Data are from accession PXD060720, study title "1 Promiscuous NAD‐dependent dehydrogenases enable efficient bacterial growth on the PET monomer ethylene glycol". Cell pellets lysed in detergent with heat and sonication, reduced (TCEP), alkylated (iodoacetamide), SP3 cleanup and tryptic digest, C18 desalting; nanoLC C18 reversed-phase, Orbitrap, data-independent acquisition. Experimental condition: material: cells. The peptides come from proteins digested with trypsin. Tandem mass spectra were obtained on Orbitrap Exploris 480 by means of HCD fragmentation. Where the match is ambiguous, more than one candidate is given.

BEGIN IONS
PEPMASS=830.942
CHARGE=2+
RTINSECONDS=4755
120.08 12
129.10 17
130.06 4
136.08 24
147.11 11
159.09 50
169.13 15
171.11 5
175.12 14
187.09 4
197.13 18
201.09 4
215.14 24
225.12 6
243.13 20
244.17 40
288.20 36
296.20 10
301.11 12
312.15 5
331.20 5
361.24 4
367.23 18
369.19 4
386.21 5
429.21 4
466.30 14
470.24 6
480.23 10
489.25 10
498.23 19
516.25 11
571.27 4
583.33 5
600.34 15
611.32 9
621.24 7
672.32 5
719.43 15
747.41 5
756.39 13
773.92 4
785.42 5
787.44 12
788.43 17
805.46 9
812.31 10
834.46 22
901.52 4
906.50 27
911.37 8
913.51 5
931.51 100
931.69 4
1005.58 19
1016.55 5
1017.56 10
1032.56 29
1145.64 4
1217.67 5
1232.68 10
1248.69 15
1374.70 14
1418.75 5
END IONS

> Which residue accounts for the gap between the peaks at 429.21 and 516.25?
The distance between the peaks is 87.04, which fits the residue mass of serine (S), 87.03.

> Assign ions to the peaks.
y_1	147.11
y_3	361.24
y_7	719.43
y_8	834.46
y_9	931.51
y_10	1032.56
y_11	1145.64
y_12	1232.68
y_13	1418.75
b_2	243.13
b_3	429.21
b_4	516.25
y_1-H2O	129.10
b_2-H2O	225.12
b_4-H2O	498.23
b_5-H2O	611.32
a_2	215.14
internal PN(+0.98)GTSI	571.27
immonium W	159.09

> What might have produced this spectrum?
#1 EIWSLTPN(+0.98)GTSITIK [99%]

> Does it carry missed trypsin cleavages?
It has none.

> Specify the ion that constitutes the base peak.
m/z 931.51 is due to y_9, that is, the last 9 residues (PNGTSITIK), charge 1+.

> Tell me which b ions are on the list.
b2, b3 and b4.